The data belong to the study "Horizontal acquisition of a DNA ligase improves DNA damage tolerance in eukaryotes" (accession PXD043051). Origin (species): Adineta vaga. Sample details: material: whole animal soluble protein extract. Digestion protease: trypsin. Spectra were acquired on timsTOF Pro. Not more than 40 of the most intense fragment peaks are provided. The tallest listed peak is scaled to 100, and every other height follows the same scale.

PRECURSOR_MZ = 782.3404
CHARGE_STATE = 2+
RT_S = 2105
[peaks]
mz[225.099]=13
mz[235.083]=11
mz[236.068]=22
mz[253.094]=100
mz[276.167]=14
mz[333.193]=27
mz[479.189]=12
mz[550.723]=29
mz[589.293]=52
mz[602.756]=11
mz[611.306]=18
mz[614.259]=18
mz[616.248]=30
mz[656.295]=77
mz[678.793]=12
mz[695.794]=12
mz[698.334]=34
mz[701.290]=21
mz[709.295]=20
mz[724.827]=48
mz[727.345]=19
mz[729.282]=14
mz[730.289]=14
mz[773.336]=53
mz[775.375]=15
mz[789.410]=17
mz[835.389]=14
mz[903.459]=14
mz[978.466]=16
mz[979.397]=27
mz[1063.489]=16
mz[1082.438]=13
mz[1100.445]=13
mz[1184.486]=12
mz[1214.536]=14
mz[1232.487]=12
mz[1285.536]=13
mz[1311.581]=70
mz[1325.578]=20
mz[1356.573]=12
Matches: {"DHPESYHSFMWK": "99%"}
PTMs: none; Chemical formula: C72H94N18O20S; Calculated monoisotopic mass: 1562.6612 Da; Mass error: +3.2 ppm; Backbone bonds with an ion: 10 of 11; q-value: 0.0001; Neutral mass: 1562.666 Da; Order not fixed by the main ion series: S5-Y6
Identified fragments:
- 225.099: a2
- 235.083: b2-H2O
- 253.094: b2
- 333.193: y2
- 479.189: b4
- 550.723: b9 2+
- 611.306: y4
- 614.259: internal-PESYH
- 616.248: b10 2+
- 656.295: y10 2+
- 698.334: y5
- 701.290: a6
- 709.295: b11 2+
- 724.827: y11 2+
- 729.282: b6
- 773.336: precursor-H2O 2+
- 835.389: y6
- 1082.438: b9-H2O
- 1100.445: b9
- 1214.536: y9
- 1311.581: y10